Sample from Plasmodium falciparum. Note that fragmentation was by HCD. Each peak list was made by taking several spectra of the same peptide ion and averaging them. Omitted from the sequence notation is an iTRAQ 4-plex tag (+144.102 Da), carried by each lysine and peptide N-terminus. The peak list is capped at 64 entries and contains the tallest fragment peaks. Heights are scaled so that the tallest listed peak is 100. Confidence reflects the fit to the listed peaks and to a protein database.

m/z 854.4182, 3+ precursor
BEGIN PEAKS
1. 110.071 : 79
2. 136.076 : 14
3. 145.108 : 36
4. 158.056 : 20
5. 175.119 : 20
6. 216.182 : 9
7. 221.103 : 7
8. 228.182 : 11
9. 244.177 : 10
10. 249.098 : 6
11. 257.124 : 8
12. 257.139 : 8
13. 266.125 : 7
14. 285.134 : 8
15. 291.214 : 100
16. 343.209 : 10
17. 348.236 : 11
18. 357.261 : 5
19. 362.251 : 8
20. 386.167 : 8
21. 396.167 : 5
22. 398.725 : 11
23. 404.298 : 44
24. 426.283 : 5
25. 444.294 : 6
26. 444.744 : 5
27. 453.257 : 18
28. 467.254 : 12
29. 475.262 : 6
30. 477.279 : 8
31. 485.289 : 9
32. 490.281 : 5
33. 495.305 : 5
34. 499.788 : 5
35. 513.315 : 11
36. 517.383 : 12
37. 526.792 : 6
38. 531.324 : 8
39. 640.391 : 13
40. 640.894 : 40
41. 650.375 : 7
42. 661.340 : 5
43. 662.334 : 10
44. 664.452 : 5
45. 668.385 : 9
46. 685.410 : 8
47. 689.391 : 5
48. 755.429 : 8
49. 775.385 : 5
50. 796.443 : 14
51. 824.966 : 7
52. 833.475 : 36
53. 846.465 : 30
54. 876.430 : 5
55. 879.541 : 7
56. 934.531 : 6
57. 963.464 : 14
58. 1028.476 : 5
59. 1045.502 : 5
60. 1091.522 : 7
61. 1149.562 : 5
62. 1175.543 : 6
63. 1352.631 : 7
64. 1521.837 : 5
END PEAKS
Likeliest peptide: VLSSHQHFENFQSTNWNSVR (99%)
Mods: only the fixed ones; Formula: C110[13C]3H165N34[15N]O34; Bond coverage: 16 of 19; Residues whose order the peaks leave open: F8-E9, N17-V19
Fragment annotation:
mz,ion
110.07,immonium H
145.11,tag ion
175.12,y1
216.18,a1
244.18,b1
343.21,y3-H2O
357.26,b2
398.73,b6²⁺
426.28,b3-H2O
444.29,b3
467.25,b7²⁺
475.26,y4
513.32,b4-H2O
531.32,b4
640.39,a5
650.38,b5-H2O
661.34,y5
662.33,b10²⁺
668.39,b5
775.39,y6
796.44,b6
876.43,y7
963.46,y8
1091.52,y9
1352.63,y11